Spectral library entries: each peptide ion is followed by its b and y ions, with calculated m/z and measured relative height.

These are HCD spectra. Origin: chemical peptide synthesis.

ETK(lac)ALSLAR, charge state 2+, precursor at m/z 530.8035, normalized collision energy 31
175.119	31	y1
231.098	4	b2
246.156	23	y2
280.182	1	y5^2
351.687	1	b6^2
359.240	20	y3
415.758	5	y7^2
446.272	100	y4
466.282	1	y8^2
502.251	7	b4
559.356	98	y5
630.393	99	y6
830.509	13	y7

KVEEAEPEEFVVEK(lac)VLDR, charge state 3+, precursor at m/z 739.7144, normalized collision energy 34
175.119	51	y1
228.171	1	b2
290.146	34	y2
351.711	3	y5^2
357.213	4	b3
403.230	29	y3
416.232	2	y6^2
465.766	4	y7^2
486.256	3	b4
502.298	31	y4
521.240	4	b9^2
557.293	7	b5
594.775	3	b10^2
644.309	3	b11^2
686.336	46	b6
702.414	42	y5
717.877	2	y11^2
783.388	2	b7
831.457	82	y6
912.431	19	b8
930.525	100	y7
1029.594	26	y8
1041.474	53	b9
1176.662	13	y9
1188.542	36	b10
1287.610	12	b11
1305.705	4	y10
1386.679	5	b12
1515.721	5	b13

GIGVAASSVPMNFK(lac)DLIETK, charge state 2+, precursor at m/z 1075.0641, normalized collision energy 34
147.113	20	y1
171.113	27	b2
228.134	49	b3
248.160	9	y2
327.203	9	b4
398.240	9	b5
469.277	8	b6
603.371	15	y5
718.398	14	y6
918.514	8	y7
1065.583	16	y8
1407.719	100	y11
1506.787	13	y12
1680.851	8	y14

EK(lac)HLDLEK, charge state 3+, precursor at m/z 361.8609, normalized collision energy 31
147.113	100	y1
234.116	2	b3^2
252.637	1	y4^2
276.155	40	y2
290.658	1	b4^2
309.179	15	y5^2
330.166	9	b2
348.172	14	b5^2
377.708	33	y6^2
389.239	52	y3
404.714	1	b6^2
467.225	19	b3
469.235	1	b7^2
477.766	13	y7^2
504.266	58	y4
580.309	2	b4
617.350	15	y5
695.336	10	b5
754.409	8	y6
808.420	8	b6